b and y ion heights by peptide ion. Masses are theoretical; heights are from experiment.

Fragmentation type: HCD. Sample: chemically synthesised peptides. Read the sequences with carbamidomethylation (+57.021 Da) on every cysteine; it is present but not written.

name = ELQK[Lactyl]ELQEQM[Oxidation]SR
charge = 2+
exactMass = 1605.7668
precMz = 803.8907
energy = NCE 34
Ion at 175.119, int. 417 <y1>
Ion at 243.134, int. 106 <b2>
Ion at 262.151, int. 294 <y2>
Ion at 371.193, int. 218 <b3>
Ion at 409.186, int. 212 <y3>
Ion at 537.245, int. 365 <y4>
Ion at 571.309, int. 271 <b4>
Ion at 666.288, int. 586 <y5>
Ion at 700.351, int. 108 <b5>
Ion at 794.346, int. 780 <y6>
Ion at 907.430, int. 999 <y7>
Ion at 1036.473, int. 992 <y8>
Ion at 1236.589, int. 670 <y9>

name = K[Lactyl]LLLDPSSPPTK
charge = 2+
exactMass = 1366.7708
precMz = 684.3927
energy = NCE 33
Ion at 147.113, int. 54 <y1>
Ion at 248.160, int. 24 <y2>
Ion at 314.207, int. 485 <b2>
Ion at 345.213, int. 69 <y3>
Ion at 357.195, int. 7 <y7(2+)>
Ion at 427.292, int. 512 <b3>
Ion at 442.266, int. 820 <y4>
Ion at 529.298, int. 107 <y5>
Ion at 540.376, int. 24 <b4>
Ion at 616.330, int. 34 <y6>
Ion at 655.403, int. 44 <b5>
Ion at 713.383, int. 999 <y7>
Ion at 828.410, int. 268 <y8>
Ion at 926.519, int. 9 <b8>
Ion at 941.494, int. 294 <y9>
Ion at 1054.578, int. 505 <y10>
Ion at 1167.662, int. 99 <y11>

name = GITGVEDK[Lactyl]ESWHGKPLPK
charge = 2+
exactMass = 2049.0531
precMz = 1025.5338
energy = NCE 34
Ion at 147.113, int. 120 <y1>
Ion at 171.113, int. 205 <b2>
Ion at 244.166, int. 999 <y2>
Ion at 272.160, int. 103 <b3>
Ion at 329.182, int. 153 <b4>
Ion at 357.250, int. 49 <y3>
Ion at 428.250, int. 77 <b5>
Ion at 454.302, int. 424 <y4>
Ion at 557.293, int. 39 <b6>
Ion at 582.397, int. 72 <y5>
Ion at 639.419, int. 309 <y6>
Ion at 747.391, int. 41 <y12(2+)>
Ion at 776.478, int. 250 <y7>
Ion at 811.912, int. 49 <y13(2+)>
Ion at 889.957, int. 61 <y15(2+)>
Ion at 940.481, int. 100 <y16(2+)>
Ion at 962.557, int. 90 <y8>
Ion at 1049.589, int. 191 <y9>
Ion at 1178.632, int. 114 <y10>
Ion at 1378.748, int. 87 <y11>
Ion at 1411.649, int. 94 <b12>
Ion at 1493.775, int. 105 <y12>
Ion at 1596.765, int. 123 <b14>
Ion at 1622.817, int. 217 <y13>
Ion at 1778.907, int. 49 <y15>

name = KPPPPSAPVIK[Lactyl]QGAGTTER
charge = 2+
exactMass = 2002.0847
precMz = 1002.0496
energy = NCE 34
Ion at 175.119, int. 342 <y1>
Ion at 840.949, int. 943 <y16(2+)>
Ion at 889.476, int. 999 <y17(2+)>
Ion at 938.002, int. 899 <y18(2+)>
Ion at 1328.717, int. 496 <y12>
Ion at 1583.839, int. 463 <y15>
Ion at 1680.891, int. 443 <y16>
Ion at 1777.944, int. 879 <y17>

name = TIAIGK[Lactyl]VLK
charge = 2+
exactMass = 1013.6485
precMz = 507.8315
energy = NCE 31
Ion at 147.113, int. 90 <y1>
Ion at 215.139, int. 468 <b2>
Ion at 260.197, int. 53 <y2>
Ion at 286.176, int. 182 <b3>
Ion at 359.265, int. 70 <y3>
Ion at 365.247, int. 38 <y6(2+)>
Ion at 399.260, int. 5 <b4>
Ion at 400.766, int. 5 <y7(2+)>
Ion at 457.308, int. 6 <y8(2+)>
Ion at 559.381, int. 32 <y4>
Ion at 616.403, int. 275 <y5>
Ion at 729.487, int. 170 <y6>
Ion at 755.466, int. 4 <b7>
Ion at 800.524, int. 999 <y7>
Ion at 913.608, int. 11 <y8>

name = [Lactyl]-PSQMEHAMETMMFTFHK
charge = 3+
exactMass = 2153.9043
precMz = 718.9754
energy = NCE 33
Ion at 147.113, int. 578 <y1>
Ion at 284.172, int. 999 <y2>
Ion at 405.702, int. 126 <y6(2+)>
Ion at 431.240, int. 359 <y3>
Ion at 471.222, int. 102 <y7(2+)>
Ion at 532.288, int. 475 <y4>
Ion at 679.356, int. 703 <y5>
Ion at 810.397, int. 796 <y6>
Ion at 941.437, int. 457 <y7>
Ion at 984.391, int. 87 <b8>
Ion at 1042.485, int. 409 <y8>
Ion at 1171.527, int. 224 <y9>